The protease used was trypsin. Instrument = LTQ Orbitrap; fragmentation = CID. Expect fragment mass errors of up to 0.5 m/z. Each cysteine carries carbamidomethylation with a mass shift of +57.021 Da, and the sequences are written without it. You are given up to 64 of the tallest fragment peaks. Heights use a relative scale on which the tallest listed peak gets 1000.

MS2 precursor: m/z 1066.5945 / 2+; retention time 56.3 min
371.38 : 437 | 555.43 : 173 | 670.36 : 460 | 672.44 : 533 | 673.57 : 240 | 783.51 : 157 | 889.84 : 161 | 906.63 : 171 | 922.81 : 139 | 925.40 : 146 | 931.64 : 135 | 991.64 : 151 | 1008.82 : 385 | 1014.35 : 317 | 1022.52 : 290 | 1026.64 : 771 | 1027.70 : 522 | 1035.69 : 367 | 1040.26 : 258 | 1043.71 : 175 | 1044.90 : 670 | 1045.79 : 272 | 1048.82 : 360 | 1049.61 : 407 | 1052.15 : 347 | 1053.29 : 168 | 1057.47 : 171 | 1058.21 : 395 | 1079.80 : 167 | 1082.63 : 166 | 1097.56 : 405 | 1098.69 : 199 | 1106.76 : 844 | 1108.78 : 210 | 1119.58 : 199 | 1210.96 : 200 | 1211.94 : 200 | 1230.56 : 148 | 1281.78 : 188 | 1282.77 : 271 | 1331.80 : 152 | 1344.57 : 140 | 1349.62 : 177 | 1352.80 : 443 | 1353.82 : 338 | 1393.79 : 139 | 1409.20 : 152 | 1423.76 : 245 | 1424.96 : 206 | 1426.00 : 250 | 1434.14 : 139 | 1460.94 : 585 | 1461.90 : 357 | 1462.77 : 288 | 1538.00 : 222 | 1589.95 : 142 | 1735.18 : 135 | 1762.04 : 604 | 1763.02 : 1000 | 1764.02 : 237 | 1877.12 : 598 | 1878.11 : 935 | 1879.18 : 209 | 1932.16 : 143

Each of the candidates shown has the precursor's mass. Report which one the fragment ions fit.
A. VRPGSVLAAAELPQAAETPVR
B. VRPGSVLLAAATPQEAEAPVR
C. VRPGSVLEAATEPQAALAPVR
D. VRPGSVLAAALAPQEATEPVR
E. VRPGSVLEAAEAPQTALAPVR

Select D (VRPGSVLAAALAPQEATEPVR). Counting the matched b and y ions gives 10 for A, 6 for B, 7 for C, 15 for D and 5 for E.

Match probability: 0.99
Ion assignments: 371.38 y3, 672.44 y6, 673.57 y6 iso1, 783.51 y7-H2O, 1026.64 y9, 1027.70 y9 iso1, 1035.69 b11, 1097.56 y10, 1098.69 y10 iso1, 1106.76 b12, 1281.78 y12, 1331.80 b14, 1352.80 y13, 1353.82 y13 iso1, 1423.76 y14, 1460.94 b15, 1461.90 b15 iso1, 1762.04 b18, 1763.02 y18-NH3, 1764.02 y18-NH3 iso1, 1877.12 y19